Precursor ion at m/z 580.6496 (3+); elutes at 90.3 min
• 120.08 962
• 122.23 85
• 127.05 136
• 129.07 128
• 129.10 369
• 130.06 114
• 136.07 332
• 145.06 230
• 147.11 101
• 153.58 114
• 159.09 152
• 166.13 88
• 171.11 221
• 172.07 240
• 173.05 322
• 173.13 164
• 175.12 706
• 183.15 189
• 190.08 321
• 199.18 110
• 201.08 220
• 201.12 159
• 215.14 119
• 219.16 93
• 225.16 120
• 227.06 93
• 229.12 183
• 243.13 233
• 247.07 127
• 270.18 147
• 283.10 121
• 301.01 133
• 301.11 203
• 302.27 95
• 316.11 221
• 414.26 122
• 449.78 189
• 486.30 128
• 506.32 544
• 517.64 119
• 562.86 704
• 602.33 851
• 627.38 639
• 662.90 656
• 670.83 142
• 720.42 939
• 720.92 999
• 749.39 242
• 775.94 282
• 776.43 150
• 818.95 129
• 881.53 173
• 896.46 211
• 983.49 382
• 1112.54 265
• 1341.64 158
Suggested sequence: DGQDAEIIAAIQALRR, confident
Modified residues: none; Formula: C73H126N24O25; Calculated mass: 1738.9326 Da; Precursor error: -3.2 ppm; Share of listed intensity explained: 44%; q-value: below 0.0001
Fragment ions: {"145.06": "a2", "173.05": "b2", "175.12": "y1", "283.10": "b3-H2O", "301.11": "b3", "316.11": "int(DAE)", "414.26": "y7++", "449.78": "y8++", "506.32": "y9++", "562.86": "y10++", "627.38": "y11++", "662.90": "y12++", "720.42": "y13++", "720.92": "y13++ 13C", "881.53": "y8-NH3"}
Probably mixed in: IGVMDLESFFPSKDR [z=3] - b2 171.11, b3 270.18, y5 602.33, y6 749.39, y7 896.46, y8 983.49, y9 1112.54

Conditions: The sample analysed here came from Nitrospira moscoviensis. Conditions of this sample: run type: fraction series; strain: M-1; genome: NZ_CP011801.1; material: cells; medium: NOB mineral salts medium with nitrite; setting: membrane bioreactor, steady state; extract: soluble protein fraction, high pH reversed-phase fractionated; fraction: high pH fraction 8. Protease: trypsin. Acquired on Q Exactive.